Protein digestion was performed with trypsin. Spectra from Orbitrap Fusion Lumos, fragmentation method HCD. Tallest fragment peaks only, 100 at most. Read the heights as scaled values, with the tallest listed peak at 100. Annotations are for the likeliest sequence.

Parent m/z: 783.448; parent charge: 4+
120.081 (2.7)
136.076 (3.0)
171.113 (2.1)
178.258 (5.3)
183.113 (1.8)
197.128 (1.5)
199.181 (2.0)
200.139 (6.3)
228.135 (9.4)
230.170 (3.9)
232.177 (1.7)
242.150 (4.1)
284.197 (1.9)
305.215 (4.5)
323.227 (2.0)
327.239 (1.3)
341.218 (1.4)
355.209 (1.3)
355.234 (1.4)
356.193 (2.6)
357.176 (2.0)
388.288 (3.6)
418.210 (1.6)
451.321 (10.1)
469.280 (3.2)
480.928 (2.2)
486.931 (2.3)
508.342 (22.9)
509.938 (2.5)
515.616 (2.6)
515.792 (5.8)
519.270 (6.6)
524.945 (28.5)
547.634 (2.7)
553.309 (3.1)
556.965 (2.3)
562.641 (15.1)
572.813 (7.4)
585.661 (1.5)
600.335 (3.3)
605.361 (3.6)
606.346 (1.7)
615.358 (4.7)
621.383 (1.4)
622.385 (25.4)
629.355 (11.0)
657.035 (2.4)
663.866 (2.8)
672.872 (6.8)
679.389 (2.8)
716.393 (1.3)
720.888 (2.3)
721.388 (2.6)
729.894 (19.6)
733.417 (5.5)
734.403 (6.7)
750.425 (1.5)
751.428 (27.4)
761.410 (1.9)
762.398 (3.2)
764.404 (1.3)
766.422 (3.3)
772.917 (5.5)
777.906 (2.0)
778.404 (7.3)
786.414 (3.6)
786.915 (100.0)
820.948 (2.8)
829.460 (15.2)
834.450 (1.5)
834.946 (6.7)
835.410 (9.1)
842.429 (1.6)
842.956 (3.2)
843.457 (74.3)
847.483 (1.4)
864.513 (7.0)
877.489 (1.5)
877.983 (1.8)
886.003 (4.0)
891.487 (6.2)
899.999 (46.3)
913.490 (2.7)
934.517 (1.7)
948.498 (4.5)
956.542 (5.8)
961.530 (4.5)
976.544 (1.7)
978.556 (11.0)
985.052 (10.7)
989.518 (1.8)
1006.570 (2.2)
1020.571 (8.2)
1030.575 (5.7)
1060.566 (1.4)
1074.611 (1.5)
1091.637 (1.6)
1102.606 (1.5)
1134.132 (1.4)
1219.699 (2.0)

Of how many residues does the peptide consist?
Length: 23 residues.

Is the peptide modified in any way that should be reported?
Yes, specifically a TMTpro tag on the N-terminus and a TMTpro tag on K23.

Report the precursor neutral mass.
Evaluating 4 × (m/z − 1.00728) gives 3129.763 Da.

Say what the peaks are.
y1 at 451.321, y2 at 508.342, y3 at 622.385, y4 at 751.428, y5 at 864.513, y6 at 978.556, y7 at 1091.637, y9 at 1219.699, b6 at 1030.575, b6^2 at 515.792, b7^2 at 572.813, b8^2 at 629.355, b9^2 at 672.872, b10^2 at 729.894, b10^3 at 486.931, b11^2 at 786.915, b11^3 at 524.945, b12^2 at 843.457, b12^3 at 562.641, b13^2 at 899.999, b13^3 at 600.335, b14^2 at 956.542, b15^2 at 985.052, b15^3 at 657.035, b16^2 at 1020.571, b18^2 at 1134.132, y3-NH3 at 605.361, y4-H2O at 733.417, y4-NH3 at 734.403, y5-NH3 at 847.483, y6-NH3 at 961.530, y7-NH3 at 1074.611, b9-H2O^2 at 663.866, b10-H2O^2 at 720.888, b11-H2O^2 at 777.906, b11-NH3^2 at 778.404, b12-H2O^2 at 834.450, b12-NH3^2 at 834.946, b13-NH3^2 at 891.487, b15-NH3^2 at 976.544, IG internal at 171.113, NI-CO internal at 200.139, NI internal at 228.135, IGA internal at 242.150, LIG internal at 284.197, NLL internal at 341.218, LIGA internal at 355.234, GAIN internal at 356.193, NIE internal at 357.176, F immonium at 120.081, tag ion at 305.215, b10-H2O^2 isotope at 721.388

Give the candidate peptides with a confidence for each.
#1 (tmtpro)-FRGHLDNISNNLLIGAINIENGK(tmtpro) 0.99